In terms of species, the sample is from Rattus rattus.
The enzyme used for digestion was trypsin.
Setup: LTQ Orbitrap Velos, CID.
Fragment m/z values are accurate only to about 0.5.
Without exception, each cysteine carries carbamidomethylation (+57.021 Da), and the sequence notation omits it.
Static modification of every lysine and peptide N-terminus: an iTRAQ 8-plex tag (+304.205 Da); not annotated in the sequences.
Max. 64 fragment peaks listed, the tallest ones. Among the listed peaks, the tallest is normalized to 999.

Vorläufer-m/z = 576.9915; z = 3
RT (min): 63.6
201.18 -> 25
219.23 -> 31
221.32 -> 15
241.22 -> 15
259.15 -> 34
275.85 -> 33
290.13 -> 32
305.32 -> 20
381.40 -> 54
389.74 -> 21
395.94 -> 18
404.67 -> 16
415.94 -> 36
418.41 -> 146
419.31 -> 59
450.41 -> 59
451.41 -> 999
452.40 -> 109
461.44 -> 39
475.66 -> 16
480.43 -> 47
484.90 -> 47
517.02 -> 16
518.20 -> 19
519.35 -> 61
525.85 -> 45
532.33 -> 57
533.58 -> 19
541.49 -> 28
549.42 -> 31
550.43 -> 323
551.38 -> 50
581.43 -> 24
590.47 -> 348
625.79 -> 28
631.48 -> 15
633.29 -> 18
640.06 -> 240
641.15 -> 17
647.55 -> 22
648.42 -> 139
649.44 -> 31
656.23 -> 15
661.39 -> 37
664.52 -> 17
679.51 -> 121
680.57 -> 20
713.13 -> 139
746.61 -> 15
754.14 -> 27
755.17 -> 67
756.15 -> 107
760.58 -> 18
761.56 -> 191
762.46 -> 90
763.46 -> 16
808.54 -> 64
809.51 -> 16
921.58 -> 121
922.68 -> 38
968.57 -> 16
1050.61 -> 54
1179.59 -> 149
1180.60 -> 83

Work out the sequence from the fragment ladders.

In neutral form, the 3+ precursor at m/z 576.9915 has a mass of 1727.953 Da.

y-ion series, C-terminus onward, starting at 19.018 (water plus a proton):
y1 451.41: +432.39 = K(+304.21)
y2 550.43: +99.02 = V
y3 679.51: +129.08 = E
y4 808.54: +129.03 = E
y5 968.57: +160.03 = C(+57.02)
Mass difference, last y ion to MH+: 760.39 = a gap of unknown composition

b ions, from the N-terminus, starting at a proton (1.007):
b1 418.41: +417.40 = L/I with the terminal +304.21
b2 519.35: +100.94 = T
b3 648.42: +129.07 = E
b4 761.56: +113.14 = L/I
b5 921.58: +160.02 = C(+57.02)
b6 1050.61: +129.03 = E
b7 1179.59: +128.98 = E
Gap from the last b ion to MH+ - H2O: 531.36 = a mass that would fit K(+304.21) + V

Matched peptide: LTELCEEVK. Calculated mass: 1727.959 Da. Caveat: nothing in these steps tells L from I.

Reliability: 99%
Peaks accounted for: y1 (451.41) | y2 (550.43) | y2++ (275.85) | y3 (679.51) | y4 (808.54) | y5 (968.57) | y5++ (484.90) | y6++ (541.49) | b1 (418.41) | b2 (519.35) | b3 (648.42) | b4 (761.56) | b4++ (381.40) | b5 (921.58) | b5++ (461.44) | b6 (1050.61) | b6++ (525.85) | b7 (1179.59) | b7++ (590.47) | b8++ (640.06) | y3-H2O (661.39) | b7-H2O++ (581.43) | y1 M+1 (452.40) | y2 M+1 (551.38) | b3 M+1 (649.44) | y3 M+1 (680.57) | b4 M+1 (762.46) | y4 M+1 (809.51) | b5 M+1 (922.68) | b7 M+1 (1180.60)